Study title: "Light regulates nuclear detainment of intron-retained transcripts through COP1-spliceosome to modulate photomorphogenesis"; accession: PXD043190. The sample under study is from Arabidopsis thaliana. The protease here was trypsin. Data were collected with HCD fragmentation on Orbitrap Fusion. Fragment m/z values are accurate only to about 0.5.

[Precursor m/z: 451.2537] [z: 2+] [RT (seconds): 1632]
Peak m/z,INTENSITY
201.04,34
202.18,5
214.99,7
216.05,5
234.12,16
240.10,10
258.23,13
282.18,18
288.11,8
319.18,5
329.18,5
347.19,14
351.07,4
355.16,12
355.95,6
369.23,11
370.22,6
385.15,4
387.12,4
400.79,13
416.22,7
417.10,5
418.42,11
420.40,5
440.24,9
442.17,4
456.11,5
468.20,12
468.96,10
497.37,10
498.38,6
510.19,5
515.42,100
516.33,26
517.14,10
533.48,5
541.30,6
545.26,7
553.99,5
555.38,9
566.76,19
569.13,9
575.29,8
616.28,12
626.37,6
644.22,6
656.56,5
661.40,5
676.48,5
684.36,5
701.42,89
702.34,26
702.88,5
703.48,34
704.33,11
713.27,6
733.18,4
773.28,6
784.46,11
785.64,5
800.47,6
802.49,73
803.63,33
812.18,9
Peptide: VTGEPALSK
Conf.: 0.99
Chemical formula: C39H68N10O14
Error: +1.3 ppm
Backbone bonds with an ion: 7 of 8
Measured neutral mass: 900.493 Da
Order taken from the database: S8-K9
Peak identities:
m/z 515.42: y5
m/z 701.42: y7
m/z 802.49: y8
m/z 201.04: b2
m/z 803.63: y8 isotope
m/z 516.33: y5 isotope
m/z 702.34: y7 isotope
m/z 234.12: y2
m/z 347.19: y3
m/z 258.23: b3
m/z 784.46: y8-H2O
m/z 418.42: y4
m/z 369.23: b4-H2O
m/z 240.10: b3-H2O
m/z 497.37: y5-H2O
m/z 555.38: b6
m/z 626.37: y6-H2O
m/z 684.36: y7-NH3
m/z 785.64: y8-H2O isotope
m/z 329.18: y3-H2O
m/z 387.12: b4